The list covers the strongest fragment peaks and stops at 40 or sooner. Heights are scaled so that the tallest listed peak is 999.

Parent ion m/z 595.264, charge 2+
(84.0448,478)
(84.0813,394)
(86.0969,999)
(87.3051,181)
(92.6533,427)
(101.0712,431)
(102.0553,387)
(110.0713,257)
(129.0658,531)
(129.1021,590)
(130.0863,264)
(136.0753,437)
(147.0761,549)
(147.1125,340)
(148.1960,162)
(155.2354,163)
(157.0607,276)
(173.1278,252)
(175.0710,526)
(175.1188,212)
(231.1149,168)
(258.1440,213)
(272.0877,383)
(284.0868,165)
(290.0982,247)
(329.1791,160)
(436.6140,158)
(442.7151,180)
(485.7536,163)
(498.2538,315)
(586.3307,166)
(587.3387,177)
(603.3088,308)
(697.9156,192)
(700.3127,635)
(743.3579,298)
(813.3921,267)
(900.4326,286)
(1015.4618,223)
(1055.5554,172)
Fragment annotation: 147.1125 y1 | 498.2538 y4 | 700.3127 y6 | 813.3921 y7 | 900.4326 y8 | 1015.4618 y9 | 175.0710 b2 | 290.0982 b3 | 129.1021 y1-H2O | 130.0863 y1-NH3 | 157.0607 b2-H2O | 272.0877 b3-H2O | 147.0761 a2 | 84.0813 imm(K-NH3) | 86.0969 imm(L/I) | 136.0753 imm(Y)
ID: SSDSLSDYSTK
Reliability: 0.99
Other possibilities: none found
Calculated mass: 1188.5146 Da; Bonds covered: 6 of 10; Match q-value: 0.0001; Source protein: Uncharacterized LOC115573344 (apol1, A0A671WG68); Measured neutral mass: 1188.513 Da

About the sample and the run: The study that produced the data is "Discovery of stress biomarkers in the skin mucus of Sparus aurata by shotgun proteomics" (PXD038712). Species: Sparus aurata. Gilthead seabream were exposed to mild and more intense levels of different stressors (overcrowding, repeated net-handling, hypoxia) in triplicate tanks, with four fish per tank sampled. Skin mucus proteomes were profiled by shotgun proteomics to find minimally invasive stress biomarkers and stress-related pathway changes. Proteolysis: trypsin. The experiment used Q Exactive as its mass spectrometer.